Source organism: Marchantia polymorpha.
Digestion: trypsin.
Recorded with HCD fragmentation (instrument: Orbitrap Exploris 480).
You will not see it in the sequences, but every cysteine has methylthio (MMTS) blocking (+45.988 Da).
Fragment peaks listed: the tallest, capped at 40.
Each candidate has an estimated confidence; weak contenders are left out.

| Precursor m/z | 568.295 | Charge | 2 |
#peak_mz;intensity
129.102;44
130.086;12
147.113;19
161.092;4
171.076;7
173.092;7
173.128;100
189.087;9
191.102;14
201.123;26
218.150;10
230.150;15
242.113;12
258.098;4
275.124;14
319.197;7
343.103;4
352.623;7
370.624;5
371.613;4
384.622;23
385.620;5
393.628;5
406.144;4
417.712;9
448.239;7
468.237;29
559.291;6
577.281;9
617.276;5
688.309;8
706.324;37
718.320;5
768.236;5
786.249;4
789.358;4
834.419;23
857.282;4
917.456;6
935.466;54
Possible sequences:
1) SITKEEETAK	99%
Elemental formula: C47H82N12O20; Theoretical neutral mass: 1134.5768 Da; Cleavages seen: 8 of 9
Marked peaks: y1-H2O at 129.102, y1-NH3 at 130.086, y1 at 147.113, internal-TA at 173.092, a2 at 173.128, b2 at 201.123, y2 at 218.150, internal-TK at 230.150, y3 at 319.197, y7(2+) at 417.712, y4 at 448.239, y8(2+) at 468.237, precursor-H2O(2+) at 559.291, y5 at 577.281, y6-H2O at 688.309, y6 at 706.324, y7 at 834.419, y8-H2O at 917.456, y8 at 935.466